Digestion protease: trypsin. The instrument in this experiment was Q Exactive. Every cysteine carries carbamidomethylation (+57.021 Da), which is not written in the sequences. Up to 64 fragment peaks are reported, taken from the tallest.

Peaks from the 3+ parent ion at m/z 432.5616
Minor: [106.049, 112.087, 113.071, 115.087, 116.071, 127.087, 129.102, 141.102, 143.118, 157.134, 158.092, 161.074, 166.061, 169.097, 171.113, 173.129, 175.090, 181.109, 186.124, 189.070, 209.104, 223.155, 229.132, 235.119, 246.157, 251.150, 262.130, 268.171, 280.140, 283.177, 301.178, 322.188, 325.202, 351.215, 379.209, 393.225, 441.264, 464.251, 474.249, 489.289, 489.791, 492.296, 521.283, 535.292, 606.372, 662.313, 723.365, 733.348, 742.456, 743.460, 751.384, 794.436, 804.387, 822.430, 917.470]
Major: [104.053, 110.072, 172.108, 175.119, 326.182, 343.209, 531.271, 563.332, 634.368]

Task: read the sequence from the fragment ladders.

A precursor at m/z 432.5616 with charge 3+ means a neutral mass of 1294.663 Da.

y-ion ladder, read starting at the C-terminus, from H2O plus a proton (19.018):
y1 175.119: +156.101 = R
y2 246.157: +71.038 = A
y3 343.209: +97.052 = P
y4 474.249: +131.040 = M
y5 531.271: +57.022 = G
y6 662.313: +131.042 = M
y7 733.348: +71.035 = A
y8 804.387: +71.039 = A
y9 917.470: +113.083 = L/I
How far from the last y ion to MH+? 378.20 = an unresolved gap

The b series is read from the N-terminus and starts from a proton (1.007):
b2 171.113: +170.106 = a gap that may be A + V, or G + L/I (this step gives no order)
b4 379.209: +208.096 = a gap that may be A + H (this step gives no order)
b5 492.296: +113.087 = L/I
b6 563.332: +71.036 = A
b7 634.368: +71.036 = A
b9 822.430: +188.062 = a gap that may be G + M, or S + T (this step gives no order)

Together the steps give [gap 170.106][gap 208.096]LAAMGMPAR, with each open stretch written as its mass. Leu and Ile weigh the same, so both are written L.

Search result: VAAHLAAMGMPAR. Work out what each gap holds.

- VA: calculated 170.106, observed 170.106
- AH: calculated 208.096, observed 208.096
Whole peptide: calculated 1294.664 Da, measured 1294.663.

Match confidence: very strong
Annotated peaks: 175.119 = y1, 246.157 = y2, 343.209 = y3, 172.108 = y3++, 474.249 = y4, 531.271 = y5, 662.313 = y6, 733.348 = y7, 804.387 = y8, 917.470 = y9, 171.113 = b2, 379.209 = b4, 492.296 = b5, 563.332 = b6, 634.368 = b7, 822.430 = b9, 158.092 = y1-NH3, 229.132 = y2-NH3, 326.182 = y3-NH3, 143.118 = a2, 351.215 = a4, 606.372 = a7, 794.436 = a9, 141.102 = int PA-CO, 161.074 = int MG-CO, 169.097 = int PA, 181.109 = int AH-CO, 189.070 = int MG, 209.104 = int AH, 223.155 = int HL-CO, 251.150 = int HL, 280.140 = int AAH, 322.188 = int AHL, 393.225 = int AAHL, 104.053 = imm M, 110.072 = imm H, 112.087 = imm R-NH3